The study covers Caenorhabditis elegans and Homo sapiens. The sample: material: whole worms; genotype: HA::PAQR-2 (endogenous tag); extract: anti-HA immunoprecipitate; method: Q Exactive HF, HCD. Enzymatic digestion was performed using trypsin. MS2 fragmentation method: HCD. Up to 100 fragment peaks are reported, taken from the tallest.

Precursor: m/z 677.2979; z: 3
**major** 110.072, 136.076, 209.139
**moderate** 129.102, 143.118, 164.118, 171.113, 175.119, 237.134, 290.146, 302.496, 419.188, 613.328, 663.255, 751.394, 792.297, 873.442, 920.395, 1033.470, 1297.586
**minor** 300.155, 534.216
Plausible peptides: {"HVADYM(+15.99)TYLKEEDEDR": 0.99}
Mods: oxidation on M6; Chemical formula: C86H128N22O33S; Calculated mass: 2028.8735 Da; Error: -0.8 ppm; Intensity explained: 72%; Bond coverage: 10 of 15; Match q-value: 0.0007; Source protein: Large ribosomal subunit protein uL18 (rpl-5, P49405); Protein's organism: Caenorhabditis elegans; Neutral mass: 2028.872 Da; Order not shown by the fragments: H1-V2, A3-M6, T7-Y8
Interpreted peaks:
immonium H	110.07
a(2)	209.14
immonium Y	136.08
y(1)	175.12
y(6)	792.30
y(7)	920.40
b(2)	237.13
int. VA-CO	143.12
int. VA	171.11
y(8)	1033.47
y(5)	663.26
y(2)	290.15
y(3)	419.19
y(10)	1297.59
y(4)	534.22